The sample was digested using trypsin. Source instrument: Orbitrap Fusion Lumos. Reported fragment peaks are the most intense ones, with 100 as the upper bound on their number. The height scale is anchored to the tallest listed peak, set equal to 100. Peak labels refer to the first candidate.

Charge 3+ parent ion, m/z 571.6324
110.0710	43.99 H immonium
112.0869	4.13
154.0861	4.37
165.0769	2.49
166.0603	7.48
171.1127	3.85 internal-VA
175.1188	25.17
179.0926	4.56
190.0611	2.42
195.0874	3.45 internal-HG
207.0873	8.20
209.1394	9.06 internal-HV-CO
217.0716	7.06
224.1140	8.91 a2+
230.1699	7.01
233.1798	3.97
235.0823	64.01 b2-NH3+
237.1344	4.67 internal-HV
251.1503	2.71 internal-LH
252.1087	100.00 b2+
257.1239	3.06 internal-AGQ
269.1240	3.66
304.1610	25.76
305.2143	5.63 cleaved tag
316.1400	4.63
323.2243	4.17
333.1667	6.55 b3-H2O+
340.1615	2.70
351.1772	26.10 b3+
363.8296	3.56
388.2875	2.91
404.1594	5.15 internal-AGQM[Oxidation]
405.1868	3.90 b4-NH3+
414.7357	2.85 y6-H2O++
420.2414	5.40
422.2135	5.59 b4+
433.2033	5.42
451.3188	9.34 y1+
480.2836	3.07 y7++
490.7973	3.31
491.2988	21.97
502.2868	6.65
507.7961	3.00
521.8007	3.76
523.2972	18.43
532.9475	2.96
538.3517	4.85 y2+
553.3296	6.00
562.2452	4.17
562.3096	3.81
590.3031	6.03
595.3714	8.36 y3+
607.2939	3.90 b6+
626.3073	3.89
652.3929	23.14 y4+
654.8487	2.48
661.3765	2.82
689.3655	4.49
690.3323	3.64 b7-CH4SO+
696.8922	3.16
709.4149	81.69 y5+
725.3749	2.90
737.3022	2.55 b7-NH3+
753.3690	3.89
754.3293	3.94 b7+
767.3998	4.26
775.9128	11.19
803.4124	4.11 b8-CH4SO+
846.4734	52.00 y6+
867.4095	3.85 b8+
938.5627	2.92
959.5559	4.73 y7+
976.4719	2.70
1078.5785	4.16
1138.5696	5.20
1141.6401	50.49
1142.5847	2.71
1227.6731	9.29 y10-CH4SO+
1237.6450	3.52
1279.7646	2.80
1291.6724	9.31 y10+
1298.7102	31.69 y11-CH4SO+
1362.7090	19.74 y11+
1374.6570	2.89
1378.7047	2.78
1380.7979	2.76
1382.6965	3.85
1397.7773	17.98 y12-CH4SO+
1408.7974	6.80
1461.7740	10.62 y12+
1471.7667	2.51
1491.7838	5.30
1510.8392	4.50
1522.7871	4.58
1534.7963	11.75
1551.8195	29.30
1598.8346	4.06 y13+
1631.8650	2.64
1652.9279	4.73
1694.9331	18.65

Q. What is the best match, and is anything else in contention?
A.
  NHVAGQM[Oxidation]LHGGGSK[TMTpro] 99%